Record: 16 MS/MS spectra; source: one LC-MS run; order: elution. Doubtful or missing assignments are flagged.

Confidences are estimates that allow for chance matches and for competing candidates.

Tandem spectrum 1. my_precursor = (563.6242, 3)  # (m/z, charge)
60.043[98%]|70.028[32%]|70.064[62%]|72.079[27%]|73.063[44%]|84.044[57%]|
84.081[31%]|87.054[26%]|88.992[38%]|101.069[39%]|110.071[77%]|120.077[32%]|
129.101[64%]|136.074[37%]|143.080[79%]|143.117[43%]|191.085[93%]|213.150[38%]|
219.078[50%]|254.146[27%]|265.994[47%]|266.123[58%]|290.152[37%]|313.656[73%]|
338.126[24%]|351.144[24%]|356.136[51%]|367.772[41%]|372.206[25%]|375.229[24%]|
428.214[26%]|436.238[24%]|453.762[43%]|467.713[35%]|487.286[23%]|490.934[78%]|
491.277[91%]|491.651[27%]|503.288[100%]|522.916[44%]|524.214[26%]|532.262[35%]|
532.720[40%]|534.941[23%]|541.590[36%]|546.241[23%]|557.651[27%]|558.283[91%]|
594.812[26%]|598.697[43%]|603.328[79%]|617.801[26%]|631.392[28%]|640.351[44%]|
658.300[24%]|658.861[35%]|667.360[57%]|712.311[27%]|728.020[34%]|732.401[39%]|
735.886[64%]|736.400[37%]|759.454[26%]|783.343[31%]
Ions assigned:
375.229 y(3) +VTR
503.288 y(4) +Q
631.392 y(5) +K
759.454 y(6) +Q
453.762 y(7)^2 +F
603.328 y(10)^2 +GIE
667.360 y(11)^2 +Q
735.886 y(12)^2 +H
219.078 b(2) +SM
356.136 b(3) +H
783.343 b(7)
594.812 y(10)-17^2
658.861 y(11)-17^2
338.126 b(3)-18
191.085 a(2)
428.214 int QGIE
60.043 immonium S
72.079 immonium V
84.044 immonium E-18
84.081 immonium K-17
101.069 immonium Q
110.071 immonium H
120.077 immonium F
Call: SMHQGIEFQKQVTR
Reliability: 99%
Modified residues: none
Calculated mass: 1687.8464 Da
Matched intensity: 40%
Cleavages seen: 8 of 13

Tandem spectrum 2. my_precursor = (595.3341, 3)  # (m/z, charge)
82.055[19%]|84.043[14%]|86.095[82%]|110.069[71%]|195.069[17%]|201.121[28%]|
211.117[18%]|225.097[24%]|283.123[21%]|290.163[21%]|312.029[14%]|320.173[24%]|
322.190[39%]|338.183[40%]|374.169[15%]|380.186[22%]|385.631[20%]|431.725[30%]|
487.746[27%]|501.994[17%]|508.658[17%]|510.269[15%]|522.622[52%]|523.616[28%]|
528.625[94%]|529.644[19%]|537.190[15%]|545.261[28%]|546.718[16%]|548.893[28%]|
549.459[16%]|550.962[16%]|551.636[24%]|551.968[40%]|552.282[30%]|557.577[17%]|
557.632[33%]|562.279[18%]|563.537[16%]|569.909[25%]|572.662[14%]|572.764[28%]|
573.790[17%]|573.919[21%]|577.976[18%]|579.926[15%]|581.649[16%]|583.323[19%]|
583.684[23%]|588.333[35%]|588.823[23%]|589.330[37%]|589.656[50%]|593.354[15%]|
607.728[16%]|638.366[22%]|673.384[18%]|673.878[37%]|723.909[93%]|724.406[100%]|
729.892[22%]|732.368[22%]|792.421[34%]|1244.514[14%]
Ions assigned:
322.190 y(2) +FR
431.725 y(7)^2
588.333 y(10)^2 +LTV
673.384 y(12)^2 +AV
723.909 y(13)^2 +T
528.625 y(14)^3 +H
201.121 b(2) +LS
338.183 b(3) +H
510.269 b(5) +TA
320.173 b(3)-18
211.117 b(4)-18^2
589.330 prec-18^3
589.656 prec-17^3
374.169 int PEF
86.095 immonium L/I
110.069 immonium H
724.406 y(13)^2 iso1
Call: LSHTAVLTVGTRPEFR
Reliability: 90%
Modified residues: none
Calculated mass: 1782.9741 Da
Matched intensity: 43%
Cleavages seen: 7 of 15

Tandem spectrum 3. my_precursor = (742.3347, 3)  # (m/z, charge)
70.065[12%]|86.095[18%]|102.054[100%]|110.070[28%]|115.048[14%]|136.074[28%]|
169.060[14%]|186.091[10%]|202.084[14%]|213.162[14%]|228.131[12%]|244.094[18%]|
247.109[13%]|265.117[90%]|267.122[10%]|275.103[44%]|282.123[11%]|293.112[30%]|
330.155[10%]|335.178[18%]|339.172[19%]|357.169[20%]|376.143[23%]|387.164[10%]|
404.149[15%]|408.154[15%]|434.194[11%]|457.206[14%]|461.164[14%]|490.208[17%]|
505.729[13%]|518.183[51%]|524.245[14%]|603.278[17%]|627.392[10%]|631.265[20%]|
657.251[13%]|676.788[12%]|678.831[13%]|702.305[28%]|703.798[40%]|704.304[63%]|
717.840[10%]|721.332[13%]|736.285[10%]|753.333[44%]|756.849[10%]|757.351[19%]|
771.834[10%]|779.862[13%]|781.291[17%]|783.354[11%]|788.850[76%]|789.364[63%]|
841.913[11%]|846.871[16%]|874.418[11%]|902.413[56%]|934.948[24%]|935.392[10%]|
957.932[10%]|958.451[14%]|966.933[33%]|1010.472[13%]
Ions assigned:
524.245 y(4)
457.206 y(7)^2 +EM[Oxidation]I
505.729 y(8)^2 +P
703.798 y(12)^2
753.333 y(13)^2 +V
788.850 y(14)^2 +A
902.413 y(17)^2 +GGI
966.933 y(18)^2 +E
293.112 b(2) +EY
721.332 y(13)-64^2
756.849 y(14)-64^2
957.932 y(18)-18^2
275.103 b(2)-18
404.149 b(3)-18
461.164 b(4)-18
518.183 b(5)-18
631.265 b(6)-18
702.305 b(7)-18
102.054 a(1)
265.117 a(2)
115.048 int GG
228.131 int GGI
70.065 immonium P
86.095 immonium L/I
110.070 immonium H
136.074 immonium Y
704.304 y(12)^2 iso1
Call: EYEGGIAVGSHDPEM[Oxidation]IDYAR
Reliability: 90%
Modified residues: oxidation on M15
Calculated mass: 2223.9743 Da
Matched intensity: 61%
Cleavages seen: 8 of 19

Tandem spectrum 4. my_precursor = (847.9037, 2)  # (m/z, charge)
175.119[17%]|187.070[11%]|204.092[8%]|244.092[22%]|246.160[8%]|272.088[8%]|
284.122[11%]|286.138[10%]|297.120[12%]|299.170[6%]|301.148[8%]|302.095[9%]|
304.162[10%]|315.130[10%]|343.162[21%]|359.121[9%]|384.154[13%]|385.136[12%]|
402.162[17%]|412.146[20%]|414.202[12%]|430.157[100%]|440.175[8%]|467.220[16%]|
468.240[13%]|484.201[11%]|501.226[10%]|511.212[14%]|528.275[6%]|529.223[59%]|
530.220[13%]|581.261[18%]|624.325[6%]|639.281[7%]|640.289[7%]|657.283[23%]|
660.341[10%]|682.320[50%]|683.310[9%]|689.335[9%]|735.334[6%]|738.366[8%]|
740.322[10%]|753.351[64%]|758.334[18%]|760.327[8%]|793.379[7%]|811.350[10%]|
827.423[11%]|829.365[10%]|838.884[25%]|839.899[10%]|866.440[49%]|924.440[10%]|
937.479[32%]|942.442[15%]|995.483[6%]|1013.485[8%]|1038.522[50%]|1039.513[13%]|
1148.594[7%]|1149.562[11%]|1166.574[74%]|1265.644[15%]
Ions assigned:
175.119 y(1) +R
304.162 y(2) +E
467.220 y(3) +Y
581.261 y(4) +N
682.320 y(5) +T
753.351 y(6) +A
866.440 y(7) +L
937.479 y(8) +A
1038.522 y(9) +T
1166.574 y(10) +Q
1265.644 y(11) +V
187.070 b(2) +DA
302.095 b(3) +D
359.121 b(4) +G
430.157 b(5) +A
529.223 b(6) +V
657.283 b(7) +Q
758.334 b(8) +T
829.365 b(9) +A
942.442 b(10) +L
1013.485 b(11) +A
735.334 y(6)-18
1149.562 y(10)-17
624.325 y(11)-18^2
660.341 y(12)-17^2
412.146 b(5)-18
511.212 b(6)-18
639.281 b(7)-18
740.322 b(8)-18
811.350 b(9)-18
924.440 b(10)-18
995.483 b(11)-18
402.162 a(5)
501.226 a(6)
838.884 prec-18^2
244.092 int ADG
299.170 int AVQ
301.148 int QTA
315.130 int ADGA
343.162 int DGAV
Call: DADGAVQTALATNYER
Reliability: 99%
Modified residues: none
Calculated mass: 1693.7907 Da
Matched intensity: 79%
Cleavages seen: 14 of 15

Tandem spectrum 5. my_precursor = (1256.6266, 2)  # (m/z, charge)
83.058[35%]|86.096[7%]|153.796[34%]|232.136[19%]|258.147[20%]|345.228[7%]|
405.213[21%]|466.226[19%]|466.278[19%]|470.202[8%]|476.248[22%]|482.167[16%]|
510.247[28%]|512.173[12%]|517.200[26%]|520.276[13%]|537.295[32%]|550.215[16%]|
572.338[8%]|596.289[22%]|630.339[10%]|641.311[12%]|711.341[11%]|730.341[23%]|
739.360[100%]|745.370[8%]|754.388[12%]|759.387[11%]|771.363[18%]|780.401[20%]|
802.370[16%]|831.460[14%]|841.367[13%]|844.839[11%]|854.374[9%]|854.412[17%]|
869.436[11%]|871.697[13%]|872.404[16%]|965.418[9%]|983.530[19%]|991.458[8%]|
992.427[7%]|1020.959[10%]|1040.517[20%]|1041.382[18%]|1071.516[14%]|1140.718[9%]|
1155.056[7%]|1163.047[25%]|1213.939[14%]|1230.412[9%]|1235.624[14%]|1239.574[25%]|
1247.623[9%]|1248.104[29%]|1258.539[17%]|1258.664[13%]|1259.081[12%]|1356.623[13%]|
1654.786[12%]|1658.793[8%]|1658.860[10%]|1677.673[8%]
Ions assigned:
345.228 y(3) +LGR
739.360 y(6) +PC[Carbamidomethyl]H
854.412 y(7) +D
991.458 y(8) +H
1654.786 y(14)
1071.516 y(19)^2
1658.860 b(16)
1163.047 y(21)-17^2
1040.517 b(11)-17
1247.623 prec-18^2
1248.104 prec-17^2
258.147 int GLS
86.096 immonium L/I
Call: LGLSGTELSAQTVTYHDPC[Carbamidomethyl]HLGR
Reliability: 90%
Modified residues: carbamidomethylation on C19
Calculated mass: 2511.2176 Da
Matched intensity: 26%
Cleavages seen: 6 of 22

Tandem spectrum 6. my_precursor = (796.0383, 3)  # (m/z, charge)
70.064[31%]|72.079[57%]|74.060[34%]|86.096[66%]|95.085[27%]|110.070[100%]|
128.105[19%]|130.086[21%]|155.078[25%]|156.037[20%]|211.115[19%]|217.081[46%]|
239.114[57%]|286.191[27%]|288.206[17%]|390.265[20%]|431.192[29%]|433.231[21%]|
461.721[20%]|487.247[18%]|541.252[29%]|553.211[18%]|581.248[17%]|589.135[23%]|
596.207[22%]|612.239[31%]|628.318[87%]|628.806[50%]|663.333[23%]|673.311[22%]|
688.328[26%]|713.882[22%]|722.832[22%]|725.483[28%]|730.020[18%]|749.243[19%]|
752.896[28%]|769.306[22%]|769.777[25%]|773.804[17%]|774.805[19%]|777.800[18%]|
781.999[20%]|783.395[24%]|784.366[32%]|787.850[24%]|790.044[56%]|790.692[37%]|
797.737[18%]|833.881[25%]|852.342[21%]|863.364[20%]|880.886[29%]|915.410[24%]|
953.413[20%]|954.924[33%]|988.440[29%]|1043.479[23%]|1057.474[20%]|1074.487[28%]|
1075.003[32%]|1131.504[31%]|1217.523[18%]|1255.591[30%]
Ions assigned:
74.060 y(1)^2 +K
581.248 y(4) +HC[Carbamidomethyl]H
988.440 y(7) +YLM
1255.591 y(10) +PGI
953.413 y(16)^2
1074.487 y(18)^2 +IE
239.114 b(2) +HT
628.318 b(5) +IEF
915.410 b(8) +TAD
1131.504 b(10) +SE
130.086 y(1)-17
211.115 a(2)
790.044 prec-18^3
70.064 immonium P
86.096 immonium L/I
110.070 immonium H
Call: HTIEFTADSEPGIYLMHC[Carbamidomethyl]HK
Reliability: 90%
Modified residues: carbamidomethylation on C18
Calculated mass: 2385.0882 Da
Matched intensity: 35%
Cleavages seen: 8 of 19

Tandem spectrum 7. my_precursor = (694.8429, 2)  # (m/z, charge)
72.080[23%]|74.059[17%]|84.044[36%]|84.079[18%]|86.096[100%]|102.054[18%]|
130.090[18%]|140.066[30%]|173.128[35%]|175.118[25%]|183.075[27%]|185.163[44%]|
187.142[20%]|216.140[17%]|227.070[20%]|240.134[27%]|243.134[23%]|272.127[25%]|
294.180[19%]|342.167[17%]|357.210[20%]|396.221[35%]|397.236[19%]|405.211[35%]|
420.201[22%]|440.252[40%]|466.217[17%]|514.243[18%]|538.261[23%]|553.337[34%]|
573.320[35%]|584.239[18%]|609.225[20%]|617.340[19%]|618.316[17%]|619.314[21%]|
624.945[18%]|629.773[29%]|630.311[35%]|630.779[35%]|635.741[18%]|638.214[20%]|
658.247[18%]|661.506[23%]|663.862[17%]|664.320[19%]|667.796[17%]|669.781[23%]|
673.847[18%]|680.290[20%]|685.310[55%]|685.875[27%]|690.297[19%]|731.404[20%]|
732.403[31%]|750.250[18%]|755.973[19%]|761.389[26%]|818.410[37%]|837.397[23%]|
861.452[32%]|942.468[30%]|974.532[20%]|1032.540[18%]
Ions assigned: nothing assigned
Call: no reliable match

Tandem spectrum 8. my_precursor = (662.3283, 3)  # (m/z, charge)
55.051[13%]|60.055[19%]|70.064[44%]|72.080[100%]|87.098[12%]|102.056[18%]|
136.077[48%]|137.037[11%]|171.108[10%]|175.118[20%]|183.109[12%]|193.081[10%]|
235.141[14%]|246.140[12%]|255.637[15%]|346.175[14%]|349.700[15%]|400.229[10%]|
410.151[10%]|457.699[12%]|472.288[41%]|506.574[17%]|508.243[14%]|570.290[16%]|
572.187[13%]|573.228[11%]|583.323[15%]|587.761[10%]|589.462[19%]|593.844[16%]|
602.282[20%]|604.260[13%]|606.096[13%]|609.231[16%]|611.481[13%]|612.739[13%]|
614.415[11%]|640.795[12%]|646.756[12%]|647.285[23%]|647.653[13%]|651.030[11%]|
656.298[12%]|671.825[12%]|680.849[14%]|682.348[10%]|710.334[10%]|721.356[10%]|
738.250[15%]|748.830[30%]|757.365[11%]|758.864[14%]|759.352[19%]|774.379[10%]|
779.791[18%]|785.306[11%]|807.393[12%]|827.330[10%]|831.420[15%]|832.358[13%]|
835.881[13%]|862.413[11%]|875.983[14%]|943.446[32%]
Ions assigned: nothing assigned
Call: unidentified

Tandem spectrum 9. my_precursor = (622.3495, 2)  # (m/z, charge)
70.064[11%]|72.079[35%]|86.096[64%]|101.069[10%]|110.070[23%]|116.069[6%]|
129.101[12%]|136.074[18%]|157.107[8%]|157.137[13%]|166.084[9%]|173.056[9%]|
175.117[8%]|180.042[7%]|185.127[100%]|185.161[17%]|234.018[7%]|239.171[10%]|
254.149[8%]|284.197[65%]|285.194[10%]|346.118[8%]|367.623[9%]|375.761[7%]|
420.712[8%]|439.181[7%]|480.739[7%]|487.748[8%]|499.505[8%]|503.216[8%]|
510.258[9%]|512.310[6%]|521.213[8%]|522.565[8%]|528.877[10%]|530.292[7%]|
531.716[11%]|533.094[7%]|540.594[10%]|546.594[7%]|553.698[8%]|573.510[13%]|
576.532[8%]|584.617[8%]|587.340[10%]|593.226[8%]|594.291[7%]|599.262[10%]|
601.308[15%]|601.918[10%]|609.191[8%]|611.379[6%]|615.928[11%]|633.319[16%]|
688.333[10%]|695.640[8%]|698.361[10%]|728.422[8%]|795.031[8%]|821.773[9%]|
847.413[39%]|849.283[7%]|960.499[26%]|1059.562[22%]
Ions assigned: nothing assigned
Call: no peptide assigned

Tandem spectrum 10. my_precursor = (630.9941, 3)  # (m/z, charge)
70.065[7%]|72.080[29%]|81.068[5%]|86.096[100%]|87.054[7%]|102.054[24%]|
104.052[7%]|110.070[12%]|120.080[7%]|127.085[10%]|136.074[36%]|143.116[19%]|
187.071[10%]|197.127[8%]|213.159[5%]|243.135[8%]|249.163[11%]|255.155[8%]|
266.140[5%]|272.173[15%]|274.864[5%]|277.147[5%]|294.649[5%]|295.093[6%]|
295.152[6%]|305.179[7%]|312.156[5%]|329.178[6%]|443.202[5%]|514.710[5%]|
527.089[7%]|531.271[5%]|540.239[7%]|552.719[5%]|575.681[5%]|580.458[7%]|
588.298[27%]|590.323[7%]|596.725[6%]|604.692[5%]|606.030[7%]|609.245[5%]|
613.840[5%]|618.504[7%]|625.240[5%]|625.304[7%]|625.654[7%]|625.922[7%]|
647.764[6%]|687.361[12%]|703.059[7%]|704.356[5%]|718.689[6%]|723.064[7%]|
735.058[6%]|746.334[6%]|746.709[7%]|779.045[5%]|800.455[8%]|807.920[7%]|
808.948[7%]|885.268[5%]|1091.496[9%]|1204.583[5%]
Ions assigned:
305.179 y(3) +GTK
531.271 y(5) +PE
266.140 y(5)^2
588.298 y(6) +G
294.649 y(6)^2
687.361 y(7) +V
800.455 y(8) +I
1091.496 b(9)
1204.583 b(10) +I
272.173 a(2)
625.304 prec-17^3
187.071 int GE
213.159 int IV
70.065 immonium P
72.080 immonium V
86.096 immonium L/I
102.054 immonium E
136.074 immonium Y
Call: WLAGEEYLEIVGPEGTK
Reliability: 90%
Modified residues: none
Calculated mass: 1889.9411 Da
Matched intensity: 51%
Cleavages seen: 5 of 16

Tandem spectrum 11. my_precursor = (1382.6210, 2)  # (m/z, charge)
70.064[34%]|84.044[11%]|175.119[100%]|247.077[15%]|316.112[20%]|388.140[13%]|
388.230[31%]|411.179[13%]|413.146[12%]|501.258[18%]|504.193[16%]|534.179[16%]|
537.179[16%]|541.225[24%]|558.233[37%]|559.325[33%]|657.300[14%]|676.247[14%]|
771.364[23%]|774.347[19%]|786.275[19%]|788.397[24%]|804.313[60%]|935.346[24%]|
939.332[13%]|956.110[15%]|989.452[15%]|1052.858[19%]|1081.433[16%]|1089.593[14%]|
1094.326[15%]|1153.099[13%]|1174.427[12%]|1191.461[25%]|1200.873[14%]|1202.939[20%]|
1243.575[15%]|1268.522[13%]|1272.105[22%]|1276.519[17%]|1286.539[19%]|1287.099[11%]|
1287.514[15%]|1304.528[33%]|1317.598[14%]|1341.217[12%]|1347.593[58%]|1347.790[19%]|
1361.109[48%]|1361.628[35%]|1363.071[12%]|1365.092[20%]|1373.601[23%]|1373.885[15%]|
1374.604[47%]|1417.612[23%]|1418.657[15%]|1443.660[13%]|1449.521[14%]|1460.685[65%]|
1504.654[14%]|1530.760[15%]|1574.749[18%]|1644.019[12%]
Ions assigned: nothing assigned
Call: no reliable match

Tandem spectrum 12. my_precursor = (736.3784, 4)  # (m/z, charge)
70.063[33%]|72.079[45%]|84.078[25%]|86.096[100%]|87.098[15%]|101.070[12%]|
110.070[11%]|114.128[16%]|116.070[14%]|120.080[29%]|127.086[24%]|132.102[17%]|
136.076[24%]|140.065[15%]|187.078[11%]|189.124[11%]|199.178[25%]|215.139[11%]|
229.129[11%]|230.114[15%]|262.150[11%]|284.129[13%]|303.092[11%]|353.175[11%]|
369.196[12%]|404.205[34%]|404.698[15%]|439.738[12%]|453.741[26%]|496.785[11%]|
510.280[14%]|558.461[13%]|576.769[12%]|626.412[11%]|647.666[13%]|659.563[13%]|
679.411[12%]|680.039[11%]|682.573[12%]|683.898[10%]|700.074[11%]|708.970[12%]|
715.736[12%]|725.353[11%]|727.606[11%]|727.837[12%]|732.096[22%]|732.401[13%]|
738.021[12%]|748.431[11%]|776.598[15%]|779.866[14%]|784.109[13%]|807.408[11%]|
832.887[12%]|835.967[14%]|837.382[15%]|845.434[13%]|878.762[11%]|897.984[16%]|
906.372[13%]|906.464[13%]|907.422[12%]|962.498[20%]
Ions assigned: nothing assigned
Call: not identified

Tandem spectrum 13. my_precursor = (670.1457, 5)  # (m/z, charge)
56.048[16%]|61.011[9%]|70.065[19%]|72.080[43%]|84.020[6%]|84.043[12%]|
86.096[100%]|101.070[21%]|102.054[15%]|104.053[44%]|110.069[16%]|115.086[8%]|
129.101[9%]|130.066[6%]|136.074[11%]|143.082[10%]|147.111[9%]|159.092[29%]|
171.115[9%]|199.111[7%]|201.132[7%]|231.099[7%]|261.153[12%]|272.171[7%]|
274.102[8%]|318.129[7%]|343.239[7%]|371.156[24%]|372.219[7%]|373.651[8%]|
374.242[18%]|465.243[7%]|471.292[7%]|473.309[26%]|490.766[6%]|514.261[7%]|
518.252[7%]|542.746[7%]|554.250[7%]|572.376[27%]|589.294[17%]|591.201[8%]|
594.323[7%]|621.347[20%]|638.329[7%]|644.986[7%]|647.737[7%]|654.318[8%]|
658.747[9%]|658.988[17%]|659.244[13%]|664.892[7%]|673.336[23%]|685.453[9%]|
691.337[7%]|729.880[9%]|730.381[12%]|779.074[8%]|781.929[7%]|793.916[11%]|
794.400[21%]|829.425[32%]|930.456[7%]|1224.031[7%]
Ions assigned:
147.111 y(1) +K
261.153 y(2) +N
374.242 y(3) +L
473.309 y(4) +V
572.376 y(5) +V
685.453 y(6) +L
343.239 y(6)^2
621.347 y(11)^2
465.243 b(4)
673.336 b(12)^2
729.880 b(13)^2 +I
793.916 b(14)^2 +Q
829.425 b(15)^2 +A
129.101 y(1)-18
231.099 int TE
274.102 int TGD
318.129 int STE
371.156 int PTGD
70.065 immonium P
72.080 immonium V
84.043 immonium E-18
86.096 immonium L/I
101.070 immonium Q
102.054 immonium E
104.053 immonium M
110.069 immonium H
136.074 immonium Y
159.092 immonium W
730.381 b(13)^2 iso1
Call: IDVHYNPGHIQAIQAMSTEPTGDWLVVLNK
Reliability: 90%
Modified residues: none
Calculated mass: 3345.6816 Da
Matched intensity: 66%
Cleavages seen: 12 of 29

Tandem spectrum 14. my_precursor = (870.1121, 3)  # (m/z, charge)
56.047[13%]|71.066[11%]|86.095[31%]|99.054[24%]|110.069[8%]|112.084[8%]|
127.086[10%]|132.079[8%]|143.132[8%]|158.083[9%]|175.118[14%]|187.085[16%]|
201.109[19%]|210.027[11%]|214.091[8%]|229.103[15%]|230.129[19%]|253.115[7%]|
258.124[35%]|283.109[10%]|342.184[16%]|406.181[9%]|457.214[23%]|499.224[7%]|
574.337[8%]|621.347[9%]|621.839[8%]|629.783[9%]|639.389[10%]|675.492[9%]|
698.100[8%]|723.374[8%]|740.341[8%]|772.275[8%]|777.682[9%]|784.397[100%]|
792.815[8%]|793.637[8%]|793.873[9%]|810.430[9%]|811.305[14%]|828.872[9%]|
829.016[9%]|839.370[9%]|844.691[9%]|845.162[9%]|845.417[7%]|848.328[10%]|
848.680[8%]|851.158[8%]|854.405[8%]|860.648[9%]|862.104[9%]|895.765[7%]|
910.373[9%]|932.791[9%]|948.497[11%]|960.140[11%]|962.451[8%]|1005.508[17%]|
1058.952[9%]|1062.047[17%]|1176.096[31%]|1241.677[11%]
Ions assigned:
175.118 y(1) +R
639.389 y(5)
810.430 y(15)^2
1005.508 y(18)^2 +DFQ
1062.047 y(19)^2 +L
1176.096 y(21)^2 +PM
784.397 y(21)^3
258.124 b(2) +AW
230.129 a(2)
342.184 int PML
457.214 int PMLD
86.095 immonium L/I
110.069 immonium H
Call: AWPMLDFQSGVDDHLTGVTHIIR
Reliability: 90%
Modified residues: none
Calculated mass: 2607.2904 Da
Matched intensity: 40%
Cleavages seen: 6 of 22

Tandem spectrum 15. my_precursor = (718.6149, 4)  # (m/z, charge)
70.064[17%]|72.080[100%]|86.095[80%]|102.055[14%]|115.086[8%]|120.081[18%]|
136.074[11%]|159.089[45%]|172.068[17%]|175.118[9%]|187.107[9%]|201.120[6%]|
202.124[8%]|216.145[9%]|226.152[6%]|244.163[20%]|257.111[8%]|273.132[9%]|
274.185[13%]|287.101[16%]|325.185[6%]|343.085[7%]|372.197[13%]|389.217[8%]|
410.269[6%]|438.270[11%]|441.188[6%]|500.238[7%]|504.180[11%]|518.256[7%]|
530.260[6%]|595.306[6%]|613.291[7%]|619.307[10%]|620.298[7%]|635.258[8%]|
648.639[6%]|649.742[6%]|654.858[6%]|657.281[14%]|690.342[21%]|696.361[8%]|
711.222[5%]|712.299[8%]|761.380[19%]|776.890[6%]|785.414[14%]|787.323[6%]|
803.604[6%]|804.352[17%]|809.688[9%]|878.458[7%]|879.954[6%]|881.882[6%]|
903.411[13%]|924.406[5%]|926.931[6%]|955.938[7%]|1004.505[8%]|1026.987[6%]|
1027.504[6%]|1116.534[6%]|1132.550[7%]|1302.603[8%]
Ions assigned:
175.118 y(1) +R
274.185 y(2) +V
389.217 y(3) +D
518.256 y(4) +E
619.307 y(5) +T
690.342 y(6) +A
761.380 y(7) +A
1132.550 y(10) +EEL
785.414 y(15)^2
878.458 y(16)^2 +W
287.101 b(3) +NGD
657.281 b(7)
804.352 b(8) +F
903.411 b(9) +V
1116.534 b(12) +VGG
1302.603 b(13) +W
500.238 y(4)-18
776.890 y(15)-17^2
787.323 b(8)-17
325.185 int PVGA
438.270 int PVGAI
70.064 immonium P
72.080 immonium V
86.095 immonium L/I
102.055 immonium E
120.081 immonium F
159.089 immonium W
Call: NGDIDAAFVVGGWPVGAIEELAATEDVR
Reliability: 99%
Modified residues: none
Calculated mass: 2870.4087 Da
Matched intensity: 63%
Cleavages seen: 14 of 27

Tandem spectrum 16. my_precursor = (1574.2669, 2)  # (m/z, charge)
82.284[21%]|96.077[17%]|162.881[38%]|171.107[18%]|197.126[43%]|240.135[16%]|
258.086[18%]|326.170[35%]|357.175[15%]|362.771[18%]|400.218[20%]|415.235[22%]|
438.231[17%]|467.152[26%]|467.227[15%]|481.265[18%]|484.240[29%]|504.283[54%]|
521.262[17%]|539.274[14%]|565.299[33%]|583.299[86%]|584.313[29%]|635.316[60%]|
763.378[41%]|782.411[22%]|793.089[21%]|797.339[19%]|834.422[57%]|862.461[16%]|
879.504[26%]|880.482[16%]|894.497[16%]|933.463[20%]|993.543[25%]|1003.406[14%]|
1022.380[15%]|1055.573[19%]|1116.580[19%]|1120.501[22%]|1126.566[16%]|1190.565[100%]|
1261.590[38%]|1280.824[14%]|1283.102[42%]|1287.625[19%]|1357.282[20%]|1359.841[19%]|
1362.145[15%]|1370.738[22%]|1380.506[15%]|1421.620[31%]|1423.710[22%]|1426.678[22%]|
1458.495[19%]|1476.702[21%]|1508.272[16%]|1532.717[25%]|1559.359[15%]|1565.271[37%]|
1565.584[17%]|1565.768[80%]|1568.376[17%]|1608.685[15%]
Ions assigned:
504.283 y(4)
635.316 y(5) +M
763.378 y(6) +Q
834.422 y(7) +A
1190.565 y(10) +PC[Carbamidomethyl]V
1261.590 y(11) +A
1421.620 y(12) +C[Carbamidomethyl]
1283.102 y(22)^2
1362.145 y(24)^2 +GT
1426.678 y(25)^2 +E
197.126 b(2) +VP
583.299 b(6)
880.482 b(9) +PTV
993.543 b(10) +L
565.299 b(6)-18
862.461 b(9)-18
1565.271 prec-18^2
1565.768 prec-17^2
326.170 int PVE
357.175 int GTPT
484.240 int PVEGT
Call: VPVEGTPTVLDLFATWC[Carbamidomethyl]APC[Carbamidomethyl]VAQMESLR
Reliability: 90%
Modified residues: carbamidomethylation on C17 and carbamidomethylation on C20
Calculated mass: 3146.5239 Da
Matched intensity: 51%
Cleavages seen: 13 of 27

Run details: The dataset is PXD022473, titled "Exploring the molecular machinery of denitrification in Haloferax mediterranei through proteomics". Sample from Haloferax mediterranei ATCC 33500. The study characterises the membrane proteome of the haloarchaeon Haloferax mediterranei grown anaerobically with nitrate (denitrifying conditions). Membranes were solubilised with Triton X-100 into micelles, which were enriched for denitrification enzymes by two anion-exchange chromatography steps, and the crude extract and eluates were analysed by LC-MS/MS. Experimental condition: strain: R-4 (ATCC 33500); material: membrane fraction (detergent micelles); genotype: wild type; treatment: anaerobic with 50 mM nitrate (denitrifying); time: 6 days anaerobic incubation; medium: 20% salt water with 0.5% yeast extract; extract: Triton X-100 solubilised membrane proteins; method: reversed-phase peptide LC, positive ESI QTOF, Auto MS/MS. The digestion used trypsin. Peptides were fragmented with CID.